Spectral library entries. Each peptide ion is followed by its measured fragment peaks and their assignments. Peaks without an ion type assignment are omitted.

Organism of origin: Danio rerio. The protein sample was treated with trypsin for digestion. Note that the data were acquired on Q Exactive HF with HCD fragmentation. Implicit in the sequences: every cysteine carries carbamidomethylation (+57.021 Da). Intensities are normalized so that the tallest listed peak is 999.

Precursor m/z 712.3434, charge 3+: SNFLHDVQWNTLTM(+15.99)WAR
110.072	97	immonium H
120.081	999	immonium F
159.092	373	immonium W
175.120	94	y1+
202.083	126	b2+
216.099	79	int. NT
349.151	70	b3+
432.236	75	y3+
579.273	68	y4+
616.323	234	y5-CH4SO+
680.320	349	y5+
706.348	75	prec-H2O+++
714.320	125	b6+
729.408	123	y6-CH4SO+
793.405	171	y6+
894.455	146	y7+
941.450	311	b8+
944.497	90	y8-CH4SO+
991.473	60	y8-NH3+
1008.494	84	y8+
Reliability: 99%

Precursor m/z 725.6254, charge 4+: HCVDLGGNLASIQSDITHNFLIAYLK
110.072	283	immonium H
120.081	440	immonium F
129.103	289	y1-H2O+
136.076	341	immonium Y
147.113	241	y1+
173.129	146	int. SI-CO
201.124	163	int. SI
260.197	185	y2+
483.727	218	b9++
494.298	169	y4+
512.195	128	b4+
625.276	190	b5+
682.291	150	b6+
739.317	252	b7+
767.921	201	y13++
823.439	242	y14-NH3++
831.945	153	y14++
853.364	999	b8+
888.486	135	y15++
932.009	436	y16++
966.444	110	b9+
967.530	355	y17++
Reliability: 99%

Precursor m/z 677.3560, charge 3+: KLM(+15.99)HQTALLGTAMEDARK
110.072	152	immonium H
129.103	424	y1-H2O+
130.087	149	y1-NH3+
147.113	181	y1+
374.256	200	y3+
404.713	277	b7-H2O++
413.716	507	b7++
470.260	570	b8++
518.297	282	b9-NH3++
526.805	164	b9++
555.315	147	b10++
596.833	160	b11-H2O++
618.327	317	y5+
749.362	602	y6+
820.406	335	y7+
826.427	345	b7+
921.487	162	b8-H2O+
939.518	329	b8+
978.470	999	y9+
1091.566	256	y10+
Reliability: 99%